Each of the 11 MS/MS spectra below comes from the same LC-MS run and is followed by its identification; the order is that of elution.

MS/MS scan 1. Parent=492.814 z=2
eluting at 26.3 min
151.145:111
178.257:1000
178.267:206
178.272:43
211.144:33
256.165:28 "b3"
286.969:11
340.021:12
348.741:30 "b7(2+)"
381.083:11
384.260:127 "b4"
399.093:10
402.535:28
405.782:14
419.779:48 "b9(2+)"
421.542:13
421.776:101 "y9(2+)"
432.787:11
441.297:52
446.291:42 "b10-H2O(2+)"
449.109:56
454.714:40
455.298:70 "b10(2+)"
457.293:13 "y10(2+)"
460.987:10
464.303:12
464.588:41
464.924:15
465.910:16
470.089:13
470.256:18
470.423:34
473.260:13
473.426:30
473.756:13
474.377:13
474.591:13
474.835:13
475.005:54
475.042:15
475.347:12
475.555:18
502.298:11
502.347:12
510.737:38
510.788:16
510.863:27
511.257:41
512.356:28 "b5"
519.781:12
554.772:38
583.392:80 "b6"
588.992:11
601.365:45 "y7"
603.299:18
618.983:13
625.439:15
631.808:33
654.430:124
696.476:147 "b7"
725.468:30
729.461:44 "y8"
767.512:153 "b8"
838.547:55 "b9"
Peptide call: AALKKALAAAG
Assignment confidence: very high

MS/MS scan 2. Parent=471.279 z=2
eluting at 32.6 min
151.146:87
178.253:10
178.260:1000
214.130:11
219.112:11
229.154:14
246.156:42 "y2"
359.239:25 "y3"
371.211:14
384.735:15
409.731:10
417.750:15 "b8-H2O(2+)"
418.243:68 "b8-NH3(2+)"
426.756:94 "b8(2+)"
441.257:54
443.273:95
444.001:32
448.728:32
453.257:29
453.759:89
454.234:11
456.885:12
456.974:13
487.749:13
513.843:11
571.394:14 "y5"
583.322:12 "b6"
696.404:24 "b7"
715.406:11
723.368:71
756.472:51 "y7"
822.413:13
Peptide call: GQGQVLLRA
Assignment confidence: very high
Species: Homo sapiens

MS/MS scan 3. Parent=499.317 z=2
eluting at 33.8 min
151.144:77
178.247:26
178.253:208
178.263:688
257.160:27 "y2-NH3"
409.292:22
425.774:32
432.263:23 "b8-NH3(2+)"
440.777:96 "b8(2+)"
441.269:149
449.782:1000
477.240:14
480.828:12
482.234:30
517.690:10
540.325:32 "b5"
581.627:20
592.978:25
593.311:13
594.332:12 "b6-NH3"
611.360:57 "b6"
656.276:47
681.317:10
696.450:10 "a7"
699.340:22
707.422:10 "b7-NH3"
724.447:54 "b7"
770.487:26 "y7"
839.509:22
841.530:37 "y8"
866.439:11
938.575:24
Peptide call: RAAQLAIRV
Assignment confidence: high
Species: Homo sapiens

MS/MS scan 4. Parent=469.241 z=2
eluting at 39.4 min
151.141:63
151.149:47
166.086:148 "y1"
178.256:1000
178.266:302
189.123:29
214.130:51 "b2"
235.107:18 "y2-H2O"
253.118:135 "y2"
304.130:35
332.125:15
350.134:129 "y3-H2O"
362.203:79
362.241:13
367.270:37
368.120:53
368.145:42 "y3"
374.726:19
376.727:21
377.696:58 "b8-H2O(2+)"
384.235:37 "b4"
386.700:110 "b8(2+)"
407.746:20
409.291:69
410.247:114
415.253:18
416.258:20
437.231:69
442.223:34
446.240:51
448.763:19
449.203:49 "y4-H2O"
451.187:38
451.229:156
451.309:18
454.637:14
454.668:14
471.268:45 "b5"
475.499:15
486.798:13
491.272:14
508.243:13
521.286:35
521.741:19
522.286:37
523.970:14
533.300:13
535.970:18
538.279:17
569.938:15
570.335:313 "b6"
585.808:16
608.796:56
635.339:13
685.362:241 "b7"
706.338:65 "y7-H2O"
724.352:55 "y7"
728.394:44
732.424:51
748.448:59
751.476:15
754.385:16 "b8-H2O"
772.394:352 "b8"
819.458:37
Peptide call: GRLGSVDSF
Assignment confidence: very high
Species: Homo sapiens

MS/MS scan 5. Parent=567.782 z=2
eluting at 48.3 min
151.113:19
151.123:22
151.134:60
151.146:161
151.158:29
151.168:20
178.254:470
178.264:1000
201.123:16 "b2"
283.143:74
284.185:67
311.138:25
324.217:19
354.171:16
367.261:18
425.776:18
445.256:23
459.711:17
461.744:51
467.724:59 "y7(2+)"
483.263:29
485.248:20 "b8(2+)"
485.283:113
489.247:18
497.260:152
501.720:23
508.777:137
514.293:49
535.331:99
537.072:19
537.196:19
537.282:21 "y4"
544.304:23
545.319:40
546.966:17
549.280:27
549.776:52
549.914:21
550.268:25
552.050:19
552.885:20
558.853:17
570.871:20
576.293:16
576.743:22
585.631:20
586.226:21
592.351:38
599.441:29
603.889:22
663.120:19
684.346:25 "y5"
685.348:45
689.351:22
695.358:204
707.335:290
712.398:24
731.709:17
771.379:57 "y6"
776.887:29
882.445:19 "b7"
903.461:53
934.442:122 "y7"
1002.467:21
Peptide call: VTYSFRQSF
Assignment confidence: high

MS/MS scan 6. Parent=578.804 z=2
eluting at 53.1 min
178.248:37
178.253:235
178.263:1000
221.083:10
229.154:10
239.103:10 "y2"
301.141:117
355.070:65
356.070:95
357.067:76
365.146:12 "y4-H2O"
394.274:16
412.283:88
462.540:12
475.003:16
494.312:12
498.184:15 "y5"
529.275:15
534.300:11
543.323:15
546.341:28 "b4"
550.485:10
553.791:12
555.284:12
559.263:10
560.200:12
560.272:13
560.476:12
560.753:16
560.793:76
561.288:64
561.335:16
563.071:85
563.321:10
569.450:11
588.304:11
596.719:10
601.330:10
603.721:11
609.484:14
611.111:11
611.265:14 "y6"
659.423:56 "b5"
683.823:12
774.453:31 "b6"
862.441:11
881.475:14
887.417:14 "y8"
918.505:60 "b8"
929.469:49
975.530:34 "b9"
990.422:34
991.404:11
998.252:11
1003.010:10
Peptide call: IRYILDGSGY
Assignment confidence: high
Species: Homo sapiens

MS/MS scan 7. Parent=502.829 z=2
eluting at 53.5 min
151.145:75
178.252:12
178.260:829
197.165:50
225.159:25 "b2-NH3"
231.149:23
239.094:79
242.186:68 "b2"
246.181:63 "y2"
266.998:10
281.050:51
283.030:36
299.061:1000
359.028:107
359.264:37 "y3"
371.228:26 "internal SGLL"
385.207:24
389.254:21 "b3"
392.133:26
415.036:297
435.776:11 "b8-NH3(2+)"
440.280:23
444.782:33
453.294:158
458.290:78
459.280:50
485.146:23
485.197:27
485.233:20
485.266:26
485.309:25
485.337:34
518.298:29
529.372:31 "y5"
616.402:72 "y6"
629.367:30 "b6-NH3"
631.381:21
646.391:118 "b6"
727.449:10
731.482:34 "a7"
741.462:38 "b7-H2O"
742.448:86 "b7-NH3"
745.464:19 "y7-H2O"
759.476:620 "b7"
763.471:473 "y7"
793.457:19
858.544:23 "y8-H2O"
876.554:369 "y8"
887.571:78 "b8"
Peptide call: KIFSGLLKV
Assignment confidence: very high
Species: Homo sapiens

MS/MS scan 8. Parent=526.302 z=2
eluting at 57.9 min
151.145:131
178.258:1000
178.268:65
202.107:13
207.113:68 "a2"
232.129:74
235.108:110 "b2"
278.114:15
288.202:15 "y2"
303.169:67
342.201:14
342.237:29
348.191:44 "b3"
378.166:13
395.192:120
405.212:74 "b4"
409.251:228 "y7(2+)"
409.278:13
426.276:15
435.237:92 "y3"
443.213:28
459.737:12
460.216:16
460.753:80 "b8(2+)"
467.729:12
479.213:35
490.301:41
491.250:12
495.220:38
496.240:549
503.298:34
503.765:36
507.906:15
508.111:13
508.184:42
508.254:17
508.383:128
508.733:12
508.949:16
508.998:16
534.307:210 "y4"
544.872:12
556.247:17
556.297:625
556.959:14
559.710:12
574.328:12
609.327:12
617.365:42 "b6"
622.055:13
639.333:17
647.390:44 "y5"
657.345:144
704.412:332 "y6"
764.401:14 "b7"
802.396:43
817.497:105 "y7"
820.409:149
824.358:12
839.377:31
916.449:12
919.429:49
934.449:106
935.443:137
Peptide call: YAIGLVM(ox)RL
Assignment confidence: very high
Species: Homo sapiens
Likely interfering peptide: IVDDITYNV, charge 2, m/z 526.27; its peaks: 232.129: y2 | 395.192: y3 | 443.213: b4 | 496.240: y4 | 556.297: b5 | 609.327: y5 | 657.345: b6 | 820.409: b7 | 839.377: y7 | 934.449: b8

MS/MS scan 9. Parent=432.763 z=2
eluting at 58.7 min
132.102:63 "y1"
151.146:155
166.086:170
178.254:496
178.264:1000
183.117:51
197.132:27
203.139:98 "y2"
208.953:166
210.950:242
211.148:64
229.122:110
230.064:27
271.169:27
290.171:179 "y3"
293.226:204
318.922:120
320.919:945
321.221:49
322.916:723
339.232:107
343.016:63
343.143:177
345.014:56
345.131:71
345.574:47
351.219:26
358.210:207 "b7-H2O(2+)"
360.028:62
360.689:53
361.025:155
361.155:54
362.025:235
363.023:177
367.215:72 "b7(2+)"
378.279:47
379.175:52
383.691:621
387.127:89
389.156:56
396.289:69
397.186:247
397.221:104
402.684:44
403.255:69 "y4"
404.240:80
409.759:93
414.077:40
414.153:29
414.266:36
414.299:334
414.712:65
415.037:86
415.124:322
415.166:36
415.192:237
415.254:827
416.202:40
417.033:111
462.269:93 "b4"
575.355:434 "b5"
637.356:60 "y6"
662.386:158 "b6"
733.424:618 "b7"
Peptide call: KVSFLSAL
Assignment confidence: high
Species: Homo sapiens

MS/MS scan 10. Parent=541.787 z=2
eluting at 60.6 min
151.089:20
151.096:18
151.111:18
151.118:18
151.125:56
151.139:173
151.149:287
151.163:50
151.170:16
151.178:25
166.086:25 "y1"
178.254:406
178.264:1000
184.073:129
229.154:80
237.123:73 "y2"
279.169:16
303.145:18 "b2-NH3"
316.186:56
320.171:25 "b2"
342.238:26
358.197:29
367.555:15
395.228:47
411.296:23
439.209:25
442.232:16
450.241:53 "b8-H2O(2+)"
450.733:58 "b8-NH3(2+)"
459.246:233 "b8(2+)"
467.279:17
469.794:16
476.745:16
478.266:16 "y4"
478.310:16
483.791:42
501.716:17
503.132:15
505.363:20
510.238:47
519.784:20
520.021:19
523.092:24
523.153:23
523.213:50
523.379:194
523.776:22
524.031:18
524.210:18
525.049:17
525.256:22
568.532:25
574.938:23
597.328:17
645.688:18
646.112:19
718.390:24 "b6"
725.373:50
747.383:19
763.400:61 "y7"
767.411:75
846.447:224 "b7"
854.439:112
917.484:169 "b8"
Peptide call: YRIGDLQAF
Assignment confidence: very high
Species: Homo sapiens

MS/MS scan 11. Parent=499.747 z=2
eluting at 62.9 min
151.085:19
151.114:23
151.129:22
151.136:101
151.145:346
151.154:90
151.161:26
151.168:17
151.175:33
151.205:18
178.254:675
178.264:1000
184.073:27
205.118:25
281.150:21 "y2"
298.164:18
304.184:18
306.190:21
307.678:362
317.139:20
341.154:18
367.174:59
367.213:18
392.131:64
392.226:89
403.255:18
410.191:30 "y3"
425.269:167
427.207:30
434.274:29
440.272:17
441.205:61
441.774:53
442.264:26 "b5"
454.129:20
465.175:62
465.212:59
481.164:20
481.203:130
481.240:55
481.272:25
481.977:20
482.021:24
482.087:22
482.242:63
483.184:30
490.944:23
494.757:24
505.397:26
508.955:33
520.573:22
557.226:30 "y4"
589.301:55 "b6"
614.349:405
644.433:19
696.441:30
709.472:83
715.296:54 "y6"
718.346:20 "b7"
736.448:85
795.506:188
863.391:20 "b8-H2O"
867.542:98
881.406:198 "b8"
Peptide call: GLLSAM(ox)EYV
Assignment confidence: high
Species: Homo sapiens

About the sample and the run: Derived from Homo sapiens. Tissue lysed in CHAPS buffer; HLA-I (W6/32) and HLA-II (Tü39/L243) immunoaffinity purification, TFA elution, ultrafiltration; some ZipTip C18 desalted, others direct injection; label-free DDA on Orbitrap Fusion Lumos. Recorded for this sample: material: brain tumor tissue; clinical group: medulloblastoma; extract: HLA class I immunoprecipitation (W6/32). No protease digestion was performed before the peptides were measured. Instrument used: Orbitrap Fusion Lumos. Fragmentation used: CID.